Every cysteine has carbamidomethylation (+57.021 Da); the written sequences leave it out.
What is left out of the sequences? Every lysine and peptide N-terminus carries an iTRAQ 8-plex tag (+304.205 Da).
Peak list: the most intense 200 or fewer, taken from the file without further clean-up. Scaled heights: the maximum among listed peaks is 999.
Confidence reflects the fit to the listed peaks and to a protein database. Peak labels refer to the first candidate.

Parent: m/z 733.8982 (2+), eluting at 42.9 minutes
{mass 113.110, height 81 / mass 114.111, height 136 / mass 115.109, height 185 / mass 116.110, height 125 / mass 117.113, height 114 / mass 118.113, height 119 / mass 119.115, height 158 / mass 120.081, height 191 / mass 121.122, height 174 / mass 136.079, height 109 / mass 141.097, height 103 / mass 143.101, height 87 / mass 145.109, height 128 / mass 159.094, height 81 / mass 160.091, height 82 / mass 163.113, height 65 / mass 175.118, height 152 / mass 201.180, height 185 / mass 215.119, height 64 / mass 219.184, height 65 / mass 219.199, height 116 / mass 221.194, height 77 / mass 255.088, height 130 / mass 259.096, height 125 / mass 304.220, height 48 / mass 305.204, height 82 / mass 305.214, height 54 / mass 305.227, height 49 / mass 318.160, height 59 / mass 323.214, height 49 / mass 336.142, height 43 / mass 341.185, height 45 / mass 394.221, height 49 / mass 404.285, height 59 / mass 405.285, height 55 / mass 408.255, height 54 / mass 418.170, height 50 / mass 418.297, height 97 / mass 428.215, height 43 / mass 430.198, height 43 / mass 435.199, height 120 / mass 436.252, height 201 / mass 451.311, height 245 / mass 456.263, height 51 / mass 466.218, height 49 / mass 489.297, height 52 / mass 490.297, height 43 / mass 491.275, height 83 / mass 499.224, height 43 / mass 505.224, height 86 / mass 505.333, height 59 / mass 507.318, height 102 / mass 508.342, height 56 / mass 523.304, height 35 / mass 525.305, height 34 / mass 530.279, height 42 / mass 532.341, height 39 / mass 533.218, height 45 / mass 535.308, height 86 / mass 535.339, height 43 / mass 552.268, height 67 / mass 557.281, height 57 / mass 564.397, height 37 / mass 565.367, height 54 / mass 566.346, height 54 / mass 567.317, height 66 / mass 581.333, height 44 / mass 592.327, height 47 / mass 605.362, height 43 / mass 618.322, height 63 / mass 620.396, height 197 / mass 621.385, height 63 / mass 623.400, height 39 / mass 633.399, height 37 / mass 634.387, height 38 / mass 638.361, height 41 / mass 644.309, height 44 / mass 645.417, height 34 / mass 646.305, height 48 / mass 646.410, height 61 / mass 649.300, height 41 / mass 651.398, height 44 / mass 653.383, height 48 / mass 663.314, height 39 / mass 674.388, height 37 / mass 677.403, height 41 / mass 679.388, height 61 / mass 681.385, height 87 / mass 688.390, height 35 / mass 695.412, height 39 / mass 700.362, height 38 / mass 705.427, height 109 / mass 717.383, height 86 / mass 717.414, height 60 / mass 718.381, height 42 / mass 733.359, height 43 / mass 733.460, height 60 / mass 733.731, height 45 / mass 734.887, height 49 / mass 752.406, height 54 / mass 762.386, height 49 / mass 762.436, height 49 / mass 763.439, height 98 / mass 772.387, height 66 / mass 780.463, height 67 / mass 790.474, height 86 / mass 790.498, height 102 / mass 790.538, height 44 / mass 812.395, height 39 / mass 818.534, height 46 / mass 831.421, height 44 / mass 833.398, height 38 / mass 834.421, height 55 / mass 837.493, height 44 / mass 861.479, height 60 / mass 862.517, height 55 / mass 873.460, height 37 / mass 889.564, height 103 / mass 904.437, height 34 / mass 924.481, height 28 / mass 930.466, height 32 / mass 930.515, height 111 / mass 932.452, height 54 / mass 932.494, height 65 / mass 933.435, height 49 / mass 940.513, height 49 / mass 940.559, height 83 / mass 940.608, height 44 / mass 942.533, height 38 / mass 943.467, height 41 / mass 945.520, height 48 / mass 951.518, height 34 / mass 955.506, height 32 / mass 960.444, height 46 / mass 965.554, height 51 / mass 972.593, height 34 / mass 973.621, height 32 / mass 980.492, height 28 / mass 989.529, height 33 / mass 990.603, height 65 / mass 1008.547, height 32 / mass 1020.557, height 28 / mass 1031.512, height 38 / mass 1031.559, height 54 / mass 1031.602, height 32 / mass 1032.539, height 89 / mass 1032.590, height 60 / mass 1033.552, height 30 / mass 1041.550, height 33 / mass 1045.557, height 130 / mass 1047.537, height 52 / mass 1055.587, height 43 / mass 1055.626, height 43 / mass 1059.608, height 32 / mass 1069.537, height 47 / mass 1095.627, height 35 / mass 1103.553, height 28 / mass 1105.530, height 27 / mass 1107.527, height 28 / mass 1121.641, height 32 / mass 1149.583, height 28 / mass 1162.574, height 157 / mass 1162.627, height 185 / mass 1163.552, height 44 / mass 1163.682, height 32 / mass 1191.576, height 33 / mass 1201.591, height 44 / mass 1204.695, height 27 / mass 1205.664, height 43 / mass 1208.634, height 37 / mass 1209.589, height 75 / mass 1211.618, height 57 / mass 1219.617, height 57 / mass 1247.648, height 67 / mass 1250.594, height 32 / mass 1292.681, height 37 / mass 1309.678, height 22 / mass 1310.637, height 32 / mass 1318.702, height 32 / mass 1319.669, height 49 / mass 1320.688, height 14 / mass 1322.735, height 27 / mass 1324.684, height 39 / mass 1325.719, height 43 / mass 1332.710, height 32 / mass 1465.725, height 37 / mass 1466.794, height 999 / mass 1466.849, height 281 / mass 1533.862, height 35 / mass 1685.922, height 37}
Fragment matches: reporter at 113.110 | reporter at 114.111 | reporter at 115.109 | reporter at 116.110 | reporter at 117.113 | reporter at 118.113 | reporter at 119.115 | reporter at 121.122 | y1 at 175.118 | whole tag at 305.214 | a1 at 408.255 | y3-NH3 at 418.170 | y3 at 435.199 | b1 at 436.252 | a2 at 507.318 | b3 at 634.387 | y5 at 649.300 | b4 at 705.427 | y6 at 762.386 | y8 at 932.494 | y9 at 1031.559 | b7 at 1032.590 | b9 at 1292.681 | precursor at 1466.794
Candidate: MVVALVDMER
Probability correct: 90%
Modified residues: only the fixed ones | Monoisotopic mass: 1465.7940 Da | Precursor error: -8.3 ppm | Observed mass: 1465.782 Da | Residues the ladder does not order: V6-D7, M8-E9

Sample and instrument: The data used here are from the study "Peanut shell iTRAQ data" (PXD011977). Source organism: Arachis hypogaea. Sample conditions: run type: fraction series; material: shell; extract: high-pH reversed-phase peptide fraction; itraq channels: mixed treatment conditions. The digesting enzyme was trypsin. The mass spectrometer was TripleTOF 5600.